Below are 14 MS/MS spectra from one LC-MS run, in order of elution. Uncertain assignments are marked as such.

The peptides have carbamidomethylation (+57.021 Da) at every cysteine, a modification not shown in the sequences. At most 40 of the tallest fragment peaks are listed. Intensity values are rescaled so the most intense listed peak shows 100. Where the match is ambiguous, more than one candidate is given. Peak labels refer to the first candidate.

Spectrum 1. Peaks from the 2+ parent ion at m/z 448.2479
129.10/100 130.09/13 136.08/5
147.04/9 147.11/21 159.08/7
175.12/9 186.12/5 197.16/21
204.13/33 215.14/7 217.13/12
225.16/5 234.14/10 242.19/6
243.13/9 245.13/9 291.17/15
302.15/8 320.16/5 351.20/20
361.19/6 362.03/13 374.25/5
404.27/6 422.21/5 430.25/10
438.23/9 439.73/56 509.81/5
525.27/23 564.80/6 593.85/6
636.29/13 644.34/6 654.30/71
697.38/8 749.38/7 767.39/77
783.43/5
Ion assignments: 129.10 y1-H2O+, 130.09 y1-NH3+, 147.11 y1+, 215.14 internal IE-CO, 225.16 b2-NH3+, 234.14 y2+, 242.19 b2+, 243.13 internal IE, 291.17 y3+, 438.23 y4+, 439.73 prec-NH3++, 525.27 y5+, 636.29 y6-H2O+, 644.34 b6-H2O+, 654.30 y6+, 749.38 b7+, 767.39 y7+
Sequences that fit:
1. KIESFGSK - 99%

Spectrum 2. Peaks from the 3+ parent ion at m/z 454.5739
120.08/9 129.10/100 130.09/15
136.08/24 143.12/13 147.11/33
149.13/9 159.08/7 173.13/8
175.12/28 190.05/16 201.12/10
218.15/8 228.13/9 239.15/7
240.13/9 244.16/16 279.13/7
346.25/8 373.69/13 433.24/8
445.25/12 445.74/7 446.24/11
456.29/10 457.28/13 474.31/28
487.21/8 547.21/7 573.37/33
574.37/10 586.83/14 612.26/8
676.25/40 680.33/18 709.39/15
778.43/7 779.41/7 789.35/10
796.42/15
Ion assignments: 129.10 y1-H2O+, 130.09 y1-NH3+, 147.11 y1+, 190.05 b1+, 201.12 y2-NH3+, 218.15 y2+, 346.25 y3+, 433.24 prec-CH4SO+++, 456.29 y4-H2O+, 457.28 y4-NH3+, 474.31 y4+, 487.21 internal DKNE, 547.21 b4+, 573.37 y5+, 586.83 y10++, 612.26 b5-CH4SO+, 676.25 b5+, 789.35 b6+
Sequences that fit:
1. (+42.01)-M(+15.99)DKNELVQKAK - 99%

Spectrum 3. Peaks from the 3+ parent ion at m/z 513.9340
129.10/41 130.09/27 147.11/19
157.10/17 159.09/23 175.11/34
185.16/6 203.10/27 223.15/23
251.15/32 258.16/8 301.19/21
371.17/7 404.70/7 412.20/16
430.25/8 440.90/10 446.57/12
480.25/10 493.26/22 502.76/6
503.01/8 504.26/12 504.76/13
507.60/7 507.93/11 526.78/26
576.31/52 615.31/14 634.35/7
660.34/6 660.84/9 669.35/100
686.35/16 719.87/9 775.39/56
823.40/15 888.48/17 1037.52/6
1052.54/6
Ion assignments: 129.10 y1-H2O+, 130.09 y1-NH3+, 147.11 y1+, 159.09 W immonium, 175.11 a2+, 203.10 b2+, 301.19 y3+, 371.17 b3-H2O+, 412.20 y8++, 446.57 y12+++, 480.25 y13+++, 507.93 prec-H2O+++, 526.78 y10++, 576.31 y11++, 615.31 y6+, 660.34 y12-H2O++, 660.84 y12-NH3++, 669.35 y12++, 686.35 y7+, 719.87 y13++, 823.40 y8+, 1052.54 y10+
Sequences that fit:
1. TTWVTKHAAENPGK - 99%

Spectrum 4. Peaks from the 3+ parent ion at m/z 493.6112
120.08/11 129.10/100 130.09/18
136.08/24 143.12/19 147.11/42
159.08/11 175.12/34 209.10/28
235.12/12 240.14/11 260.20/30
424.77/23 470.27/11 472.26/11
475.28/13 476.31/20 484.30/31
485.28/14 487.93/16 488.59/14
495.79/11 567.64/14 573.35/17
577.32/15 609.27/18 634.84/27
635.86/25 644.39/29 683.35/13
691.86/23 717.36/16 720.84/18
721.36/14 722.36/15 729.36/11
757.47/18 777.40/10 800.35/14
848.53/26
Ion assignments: 175.12 y1+, 209.10 b2+, 484.30 y4-H2O+, 485.28 y4-NH3+, 487.93 prec-NH3+++, 573.35 y5+, 609.27 b7+, 635.86 y13++, 644.39 y6+, 722.36 b8+, 757.47 y7+
Sequences that fit:
1. AHSGAQGLLAAQKAR - 90%

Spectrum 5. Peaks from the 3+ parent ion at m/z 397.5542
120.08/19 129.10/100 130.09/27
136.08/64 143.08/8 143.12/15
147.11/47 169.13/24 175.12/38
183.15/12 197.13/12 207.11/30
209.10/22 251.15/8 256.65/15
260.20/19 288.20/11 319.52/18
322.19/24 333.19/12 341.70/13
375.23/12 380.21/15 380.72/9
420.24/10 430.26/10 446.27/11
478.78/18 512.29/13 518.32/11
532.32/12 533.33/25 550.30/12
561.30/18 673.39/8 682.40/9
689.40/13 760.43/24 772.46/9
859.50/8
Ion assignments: 136.08 Y immonium, 175.12 y1+, 207.11 a2+, 319.52 y9+++, 333.19 y3+, 380.72 y7++, 430.26 y8++, 446.27 y4+, 478.78 y9++, 561.30 y5+, 689.40 y6+, 760.43 y7+, 859.50 y8+
Sequences that fit:
1. YAPVAKDLASR - 99%

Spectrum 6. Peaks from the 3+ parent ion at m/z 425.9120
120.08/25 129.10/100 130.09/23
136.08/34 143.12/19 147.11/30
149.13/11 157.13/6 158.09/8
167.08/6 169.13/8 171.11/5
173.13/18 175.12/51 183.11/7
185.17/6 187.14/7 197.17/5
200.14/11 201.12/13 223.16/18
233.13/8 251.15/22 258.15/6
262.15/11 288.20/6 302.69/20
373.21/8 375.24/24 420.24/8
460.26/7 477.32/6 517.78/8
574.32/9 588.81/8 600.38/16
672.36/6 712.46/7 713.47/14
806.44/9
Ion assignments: 158.09 y1-NH3+, 175.12 y1+, 288.20 y2+, 302.69 y5++, 375.24 y3+, 420.24 prec-NH3+++, 460.26 y8++, 517.78 y9++, 574.32 y10++, 672.36 b6+, 806.44 y7+
Sequences that fit:
1. KLDLSDTKSIR - 99%

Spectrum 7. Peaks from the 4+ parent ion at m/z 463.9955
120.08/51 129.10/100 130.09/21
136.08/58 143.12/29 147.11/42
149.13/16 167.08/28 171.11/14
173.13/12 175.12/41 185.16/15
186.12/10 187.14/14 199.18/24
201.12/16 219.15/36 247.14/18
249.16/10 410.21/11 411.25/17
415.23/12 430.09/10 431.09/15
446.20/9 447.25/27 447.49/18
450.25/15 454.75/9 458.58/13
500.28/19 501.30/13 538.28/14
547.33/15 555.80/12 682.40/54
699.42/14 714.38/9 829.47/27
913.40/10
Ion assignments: 175.12 y1+, 501.30 b5+, 538.28 y4+, 913.40 y7+
Sequences that fit:
1. KTTGLVGLAVCNTPHER - 90%

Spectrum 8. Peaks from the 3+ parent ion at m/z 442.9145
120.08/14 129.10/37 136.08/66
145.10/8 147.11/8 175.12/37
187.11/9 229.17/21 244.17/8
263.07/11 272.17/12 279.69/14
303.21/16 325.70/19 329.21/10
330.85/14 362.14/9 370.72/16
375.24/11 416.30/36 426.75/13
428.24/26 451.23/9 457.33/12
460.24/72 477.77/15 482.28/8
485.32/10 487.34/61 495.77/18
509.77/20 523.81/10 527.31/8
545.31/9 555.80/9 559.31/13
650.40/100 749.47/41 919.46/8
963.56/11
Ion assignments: 129.10 y1-H2O+, 147.11 y1+, 187.11 y3++, 370.72 b6++, 428.24 b7++, 477.77 b8++
Sequences that fit:
1. KEEKPKDVPEK - 90%

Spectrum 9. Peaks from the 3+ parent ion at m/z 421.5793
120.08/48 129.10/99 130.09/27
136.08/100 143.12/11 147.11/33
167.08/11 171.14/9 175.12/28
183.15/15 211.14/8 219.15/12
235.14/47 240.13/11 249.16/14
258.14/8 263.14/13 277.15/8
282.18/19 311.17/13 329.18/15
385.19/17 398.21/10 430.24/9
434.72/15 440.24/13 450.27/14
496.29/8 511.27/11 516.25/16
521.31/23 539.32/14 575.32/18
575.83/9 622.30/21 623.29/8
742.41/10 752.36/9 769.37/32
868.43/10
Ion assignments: 120.08 F immonium, 129.10 y1-H2O+, 130.09 y1-NH3+, 147.11 y1+, 440.24 y7++, 511.27 y9++, 521.31 b5+, 575.32 y10++, 742.41 y6+
Sequences that fit:
1. IKAAHFFSTLK - 99%
Probably mixed in: EKPLALYVFSHNHK/4 at m/z 421.48, with 258.14 b2+, 398.21 y3+, 539.32 b5+, 622.30 y5+, 769.37 y6+

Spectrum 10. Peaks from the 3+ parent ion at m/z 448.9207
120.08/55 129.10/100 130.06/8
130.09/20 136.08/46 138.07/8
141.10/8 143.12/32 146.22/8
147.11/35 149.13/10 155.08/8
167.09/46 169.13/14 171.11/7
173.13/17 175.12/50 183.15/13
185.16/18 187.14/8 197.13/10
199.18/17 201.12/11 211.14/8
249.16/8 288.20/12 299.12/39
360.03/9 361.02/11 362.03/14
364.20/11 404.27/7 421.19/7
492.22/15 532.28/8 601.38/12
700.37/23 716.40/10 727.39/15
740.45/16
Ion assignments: 129.10 y1-H2O+, 130.09 y1-NH3+, 147.11 y1+, 185.16 a2+, 421.19 y3+, 492.22 y4+, 740.45 b6+
Sequences that fit:
1. LVKVWNLANCK - 90%

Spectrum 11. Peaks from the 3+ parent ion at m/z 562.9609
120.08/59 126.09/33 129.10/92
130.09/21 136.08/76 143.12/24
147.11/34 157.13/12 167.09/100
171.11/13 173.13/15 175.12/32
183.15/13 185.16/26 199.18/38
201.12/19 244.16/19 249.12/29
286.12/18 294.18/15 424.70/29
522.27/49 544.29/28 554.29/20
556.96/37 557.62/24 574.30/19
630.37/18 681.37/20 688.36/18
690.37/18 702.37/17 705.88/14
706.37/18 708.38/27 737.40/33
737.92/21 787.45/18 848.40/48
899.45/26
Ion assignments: 120.08 F immonium, 129.10 y1-H2O+, 130.09 y1-NH3+, 147.11 y1+, 249.12 a2+, 294.18 y2+, 424.70 y7++, 522.27 y4+, 556.96 prec-H2O+++, 574.30 b10-H2O++, 705.88 y12++, 706.37 y12++ isotope, 708.38 b6-H2O+, 848.40 y7+
Sequences that fit:
1. EFALKHLPNDPMFK - 90%

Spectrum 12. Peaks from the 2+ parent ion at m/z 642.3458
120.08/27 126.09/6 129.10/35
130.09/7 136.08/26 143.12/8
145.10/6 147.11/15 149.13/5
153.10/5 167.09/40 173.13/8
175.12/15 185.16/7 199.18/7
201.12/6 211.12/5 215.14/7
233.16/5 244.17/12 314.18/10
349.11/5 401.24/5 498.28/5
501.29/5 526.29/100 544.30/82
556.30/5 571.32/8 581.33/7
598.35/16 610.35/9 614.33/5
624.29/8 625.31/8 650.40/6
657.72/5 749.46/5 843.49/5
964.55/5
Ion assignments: 129.10 y1-H2O+, 130.09 y1-NH3+, 147.11 y1+, 244.17 y2+, 581.33 y5-NH3+, 598.35 y5+
Sequences that fit:
1. KALEDEKPEPK - 90%

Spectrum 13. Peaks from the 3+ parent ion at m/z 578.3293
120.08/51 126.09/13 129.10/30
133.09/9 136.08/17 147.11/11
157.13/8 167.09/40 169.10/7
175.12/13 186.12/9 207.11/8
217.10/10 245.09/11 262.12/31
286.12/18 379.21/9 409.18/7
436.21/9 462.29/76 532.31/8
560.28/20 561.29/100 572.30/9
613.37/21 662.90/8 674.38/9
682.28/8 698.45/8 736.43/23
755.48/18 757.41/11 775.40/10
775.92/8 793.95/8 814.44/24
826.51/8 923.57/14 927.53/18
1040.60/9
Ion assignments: 120.08 F immonium, 129.10 y1-H2O+, 147.11 y1+, 245.09 b2-NH3+, 262.12 b2+, 379.21 y7++, 409.18 b3+, 532.31 y5+, 613.37 y12++, 662.90 y13++, 736.43 y14++, 757.41 y7+, 814.44 y8+, 927.53 y9+, 1040.60 y10+
Sequences that fit:
1. FNFVGKILGPQGNTIK - 99%

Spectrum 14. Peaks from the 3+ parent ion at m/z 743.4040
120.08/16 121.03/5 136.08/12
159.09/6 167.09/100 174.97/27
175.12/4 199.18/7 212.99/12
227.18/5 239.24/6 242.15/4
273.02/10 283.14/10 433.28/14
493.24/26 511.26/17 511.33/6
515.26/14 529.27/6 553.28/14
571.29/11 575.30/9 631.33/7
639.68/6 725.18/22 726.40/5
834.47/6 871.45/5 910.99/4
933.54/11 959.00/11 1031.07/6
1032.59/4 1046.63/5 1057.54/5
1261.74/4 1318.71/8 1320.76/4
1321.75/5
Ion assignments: 120.08 F immonium, 136.08 Y immonium, 159.09 W immonium, 199.18 a2+, 227.18 b2+, 529.27 y8++, 871.45 y7+, 1057.54 y8+
Sequences that fit:
1. IIM(+15.99)IGTLTALQWFIYDSVK - 60%
2. something else - 40%

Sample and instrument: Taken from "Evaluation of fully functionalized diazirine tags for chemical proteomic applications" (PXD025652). Species sampled: Homo sapiens. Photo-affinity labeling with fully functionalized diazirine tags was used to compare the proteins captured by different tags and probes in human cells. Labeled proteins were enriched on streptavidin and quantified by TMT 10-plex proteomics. The proteins had been digested by trypsin. The peptide ions were fragmented by HCD; the mass spectrometer was Orbitrap Fusion Lumos.